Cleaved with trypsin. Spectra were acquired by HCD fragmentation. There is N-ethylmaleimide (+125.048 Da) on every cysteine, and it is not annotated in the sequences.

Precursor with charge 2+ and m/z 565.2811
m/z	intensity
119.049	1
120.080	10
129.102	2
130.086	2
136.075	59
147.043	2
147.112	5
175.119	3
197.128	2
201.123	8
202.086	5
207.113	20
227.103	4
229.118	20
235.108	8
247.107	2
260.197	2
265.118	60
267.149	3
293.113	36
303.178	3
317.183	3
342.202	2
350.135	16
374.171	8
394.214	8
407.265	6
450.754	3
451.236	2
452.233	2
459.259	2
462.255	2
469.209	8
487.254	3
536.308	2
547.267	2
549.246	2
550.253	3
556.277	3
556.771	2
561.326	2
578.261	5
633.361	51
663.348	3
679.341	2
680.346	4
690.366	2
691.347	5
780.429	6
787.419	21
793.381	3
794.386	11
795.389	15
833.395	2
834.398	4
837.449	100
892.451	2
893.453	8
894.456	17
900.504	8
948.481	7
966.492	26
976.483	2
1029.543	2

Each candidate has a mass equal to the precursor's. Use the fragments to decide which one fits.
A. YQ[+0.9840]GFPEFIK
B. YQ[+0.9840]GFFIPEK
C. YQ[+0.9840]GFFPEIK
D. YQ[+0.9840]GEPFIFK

Candidate A: YQ[+0.9840]GFPEFIK.

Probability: 0.99
Fragment annotation:
* 120.080 = immonium F
* 129.102 = y1-18
* 130.086 = y1-17
* 136.075 = immonium Y
* 147.112 = y1
* 227.103 = internal PE
* 260.197 = y2
* 265.118 = a2
* 293.113 = b2
* 317.183 = y5^2+
* 350.135 = b3
* 374.171 = internal FPE
* 407.265 = y3
* 487.254 = internal PEFI
* 536.308 = y4
* 556.277 = p-18^2+
* 556.771 = p-17^2+
* 633.361 = y5
* 780.429 = y6
* 837.449 = y7
* 948.481 = y8-18
* 966.492 = y8